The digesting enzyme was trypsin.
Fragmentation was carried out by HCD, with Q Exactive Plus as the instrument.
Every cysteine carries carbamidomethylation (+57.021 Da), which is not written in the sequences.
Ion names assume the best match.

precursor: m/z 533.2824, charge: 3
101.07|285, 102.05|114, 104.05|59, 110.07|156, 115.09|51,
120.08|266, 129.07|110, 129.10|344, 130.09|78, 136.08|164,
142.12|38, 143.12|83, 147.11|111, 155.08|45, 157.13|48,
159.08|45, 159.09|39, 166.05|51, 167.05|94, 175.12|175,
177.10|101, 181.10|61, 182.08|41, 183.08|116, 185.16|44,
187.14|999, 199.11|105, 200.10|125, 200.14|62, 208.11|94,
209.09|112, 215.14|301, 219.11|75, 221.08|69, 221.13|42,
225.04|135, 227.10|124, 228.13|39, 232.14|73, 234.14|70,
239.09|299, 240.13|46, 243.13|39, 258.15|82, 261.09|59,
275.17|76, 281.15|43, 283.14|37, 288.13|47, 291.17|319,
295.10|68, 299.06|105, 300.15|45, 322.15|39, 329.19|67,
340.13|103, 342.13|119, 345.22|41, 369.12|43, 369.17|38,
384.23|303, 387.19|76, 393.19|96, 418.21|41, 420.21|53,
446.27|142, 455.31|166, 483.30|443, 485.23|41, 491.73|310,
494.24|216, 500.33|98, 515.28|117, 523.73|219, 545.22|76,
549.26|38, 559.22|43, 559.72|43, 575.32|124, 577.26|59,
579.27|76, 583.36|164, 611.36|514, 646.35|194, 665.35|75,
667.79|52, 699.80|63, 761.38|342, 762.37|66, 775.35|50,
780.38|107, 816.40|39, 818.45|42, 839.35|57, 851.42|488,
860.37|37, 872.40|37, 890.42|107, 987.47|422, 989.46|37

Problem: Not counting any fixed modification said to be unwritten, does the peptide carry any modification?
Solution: None to report.

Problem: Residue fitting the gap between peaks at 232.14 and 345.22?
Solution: A gap of 113.08 fits leucine or isoleucine (L/I), residue mass 113.08.

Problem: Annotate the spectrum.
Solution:
611.36,b6
483.30,b5
987.47,y9
761.38,y7
384.23,b4
101.07,imm(Q)
120.08,b2-NH3^2+
494.24,y9^2+
646.35,y6
175.12,y1
455.31,a5
583.36,a6
446.27,y4
575.32,y5
342.13,internal PED
102.05,imm(E)
890.42,y8
232.14,y2
485.23,y9-H2O^2+
345.22,y3
228.13,internal VGA
549.26,y10-H2O^2+

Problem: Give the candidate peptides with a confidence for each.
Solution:
  RVGAVQPEDAETLGR | near certain

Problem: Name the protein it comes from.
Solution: MMS19 nucleotide excision repair protein (AXG93_1603s1030, A0A176VWC6), residues 132 to 146; the same sequence is also encoded elsewhere (other genes: 1).

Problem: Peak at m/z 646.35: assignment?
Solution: The annotation at m/z 646.35 is y6, which stands for the last 6 residues (AETLGR), charge 1+.

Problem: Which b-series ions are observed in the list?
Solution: b4, b5 and b6.

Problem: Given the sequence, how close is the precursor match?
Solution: Calculated m/z: 533.2813; error: +2.1 ppm.